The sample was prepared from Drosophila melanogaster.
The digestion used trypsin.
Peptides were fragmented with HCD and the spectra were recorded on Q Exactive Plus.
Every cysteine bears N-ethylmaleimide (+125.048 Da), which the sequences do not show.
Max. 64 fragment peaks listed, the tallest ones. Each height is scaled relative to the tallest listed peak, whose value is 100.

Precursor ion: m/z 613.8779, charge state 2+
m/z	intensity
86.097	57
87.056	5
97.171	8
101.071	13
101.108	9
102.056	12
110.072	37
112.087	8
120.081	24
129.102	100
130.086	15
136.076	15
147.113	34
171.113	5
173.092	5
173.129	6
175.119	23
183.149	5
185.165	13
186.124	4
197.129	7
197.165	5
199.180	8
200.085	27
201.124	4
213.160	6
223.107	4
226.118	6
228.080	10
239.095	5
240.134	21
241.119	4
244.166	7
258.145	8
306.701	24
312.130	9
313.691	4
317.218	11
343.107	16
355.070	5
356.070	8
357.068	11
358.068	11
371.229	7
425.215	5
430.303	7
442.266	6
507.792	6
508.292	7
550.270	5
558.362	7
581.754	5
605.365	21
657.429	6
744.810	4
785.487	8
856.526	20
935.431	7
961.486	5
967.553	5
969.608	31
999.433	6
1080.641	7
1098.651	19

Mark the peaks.
86.097 [Imm-L/I], 101.071 [Imm-Q], 101.108 [a1+], 102.056 [Imm-E], 129.102 [y1-H2O+], 130.086 [y1-NH3+], 147.113 [y1+], 240.134 [b2-H2O+], 241.119 [b2-NH3+], 258.145 [b2+], 317.218 [y3+], 371.229 [b3+], 430.303 [y4+], 442.266 [b4+], 558.362 [y5+], 605.365 [p-NH3++], 657.429 [y6+], 785.487 [y7+], 856.526 [y8+], 967.553 [b9+], 969.608 [y9+], 1080.641 [b10+], 1098.651 [y10+]

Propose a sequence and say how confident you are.
1. KELAQVQIGLK | 99%

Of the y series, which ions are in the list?
y1, y3, y4, y5, y6, y7, y8, y9 and y10.

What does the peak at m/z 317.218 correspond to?
The peak at m/z 317.218 is assigned to y3+, which represents the last 3 residues (GLK), charge 1+.

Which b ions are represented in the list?
b2, b3, b4, b9 and b10.